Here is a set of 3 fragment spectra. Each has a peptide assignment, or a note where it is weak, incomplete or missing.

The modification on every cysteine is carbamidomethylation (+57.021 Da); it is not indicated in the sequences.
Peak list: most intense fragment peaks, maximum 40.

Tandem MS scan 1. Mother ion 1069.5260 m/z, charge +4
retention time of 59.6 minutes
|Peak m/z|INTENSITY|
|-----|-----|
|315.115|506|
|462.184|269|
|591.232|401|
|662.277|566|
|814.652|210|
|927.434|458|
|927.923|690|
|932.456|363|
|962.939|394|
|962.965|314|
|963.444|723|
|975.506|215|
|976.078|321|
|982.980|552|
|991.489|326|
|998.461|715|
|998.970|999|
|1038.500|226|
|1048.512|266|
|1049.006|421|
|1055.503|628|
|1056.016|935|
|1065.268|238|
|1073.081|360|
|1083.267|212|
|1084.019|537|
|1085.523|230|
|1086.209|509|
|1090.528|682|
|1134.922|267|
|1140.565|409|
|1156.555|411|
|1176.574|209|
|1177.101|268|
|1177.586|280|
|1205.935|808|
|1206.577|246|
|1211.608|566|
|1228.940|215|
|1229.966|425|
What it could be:
1. GAWFEAGDSVDGLKLGFITMAIAAPTEYWRGQGGFNWQK | high, 90%
Chemical formula: C198H284N50O55S | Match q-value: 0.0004
Ion assignments: 662.277 = b6, 927.434 = y15 2+, 927.923 = y15 2+ 13C, 932.456 = b18 2+, 962.965 = y16 2+, 982.980 = b19 2+, 998.461 = y17 2+, 998.970 = y17 2+ 13C, 1048.512 = b20 2+, 1049.006 = b20 2+ 13C, 1065.268 = p-NH3 4+, 1084.019 = b21 2+, 1085.523 = b30 3+, 1090.528 = y19 2+, 1140.565 = b22 2+, 1177.586 = y10, 1206.577 = y21 2+, 1211.608 = b24 2+, 1228.940 = y34 3+

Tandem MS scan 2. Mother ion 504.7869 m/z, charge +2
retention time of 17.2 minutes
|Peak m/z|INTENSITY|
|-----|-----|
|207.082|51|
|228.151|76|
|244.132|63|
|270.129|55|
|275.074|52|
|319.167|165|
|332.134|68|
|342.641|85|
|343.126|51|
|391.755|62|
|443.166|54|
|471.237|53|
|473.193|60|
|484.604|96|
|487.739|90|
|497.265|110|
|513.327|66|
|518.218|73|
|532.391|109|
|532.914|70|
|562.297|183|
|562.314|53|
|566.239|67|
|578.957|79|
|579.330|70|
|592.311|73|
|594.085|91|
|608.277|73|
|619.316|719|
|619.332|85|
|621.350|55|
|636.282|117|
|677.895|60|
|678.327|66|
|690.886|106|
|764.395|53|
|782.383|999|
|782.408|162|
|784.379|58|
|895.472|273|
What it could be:
1. ILYGGSVTAK | high, 90%
Chemical formula: C46H77N11O14 | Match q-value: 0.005 | Source protein: Triosephosphate isomerase (Q6VEG6)
Ion assignments: 562.314 = y6, 619.332 = y7, 764.395 = y8-H2O, 782.408 = y8, 895.472 = y9

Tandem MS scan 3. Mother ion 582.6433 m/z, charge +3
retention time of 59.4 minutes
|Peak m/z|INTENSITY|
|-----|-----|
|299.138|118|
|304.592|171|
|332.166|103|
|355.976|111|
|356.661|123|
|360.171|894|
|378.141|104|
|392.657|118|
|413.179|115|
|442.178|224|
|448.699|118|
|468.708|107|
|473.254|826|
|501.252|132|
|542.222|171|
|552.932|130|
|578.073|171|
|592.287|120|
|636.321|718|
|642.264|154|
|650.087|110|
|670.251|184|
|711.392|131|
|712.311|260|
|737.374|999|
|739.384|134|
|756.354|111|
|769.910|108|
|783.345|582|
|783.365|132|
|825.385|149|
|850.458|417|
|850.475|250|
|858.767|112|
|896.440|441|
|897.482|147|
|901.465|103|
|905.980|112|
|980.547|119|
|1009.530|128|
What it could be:
1. APEGWELLLTYIGGAR | low, 60%
Ion assignments: 783.365 = b7, 850.475 = y8, 896.440 = b8, 1009.530 = b9

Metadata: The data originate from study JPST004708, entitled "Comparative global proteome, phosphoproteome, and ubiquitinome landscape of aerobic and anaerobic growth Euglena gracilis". The sample derives from Euglena gracilis. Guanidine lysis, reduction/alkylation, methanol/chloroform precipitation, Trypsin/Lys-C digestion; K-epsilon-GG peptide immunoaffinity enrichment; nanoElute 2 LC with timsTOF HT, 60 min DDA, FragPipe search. Sample conditions: strain: NIES-48; material: cells; treatment: aerobic; medium: nitrogen-free modified Cramer-Myers medium pH 3.5; extract: K-epsilon-GG ubiquitin remnant peptide enrichment; method: timsTOF HT, 60 min gradient, DDA. The proteins were cleaved with trypsin.